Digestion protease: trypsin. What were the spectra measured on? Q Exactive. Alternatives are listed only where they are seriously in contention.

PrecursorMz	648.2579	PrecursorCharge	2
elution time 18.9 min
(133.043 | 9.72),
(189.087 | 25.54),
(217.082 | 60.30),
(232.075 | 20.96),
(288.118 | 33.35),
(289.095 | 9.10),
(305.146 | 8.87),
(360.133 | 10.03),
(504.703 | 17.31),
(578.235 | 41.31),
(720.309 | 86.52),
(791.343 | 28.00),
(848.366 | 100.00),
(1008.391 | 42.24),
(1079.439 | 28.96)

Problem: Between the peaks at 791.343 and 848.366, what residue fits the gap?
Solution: The two peaks differ by 57.023; this matches glycine (G), residue mass 57.021.

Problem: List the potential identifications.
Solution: SEAC[Carbamidomethyl]GAAAC[Carbamidomethyl]RDQ
Conf.: very high, 99%

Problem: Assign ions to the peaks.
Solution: 133.043: imm(C(cam)) | 189.087: a2 | 217.082: b2 | 232.075: internal AC[Carbamidomethyl] | 288.118: b3 | 289.095: internal AC[Carbamidomethyl]G | 360.133: internal AC[Carbamidomethyl]GA | 504.703: y9++ | 578.235: y4 | 720.309: y6 | 791.343: y7 | 848.366: y8 | 1008.391: y9 | 1079.439: y10

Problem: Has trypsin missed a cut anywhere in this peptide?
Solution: 1, after R10.

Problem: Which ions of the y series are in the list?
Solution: y4, y6, y7, y8, y9 and y10.

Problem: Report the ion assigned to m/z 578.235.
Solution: Peak m/z 578.235 -> y4: the last 4 residues (CRDQ), charge 1+.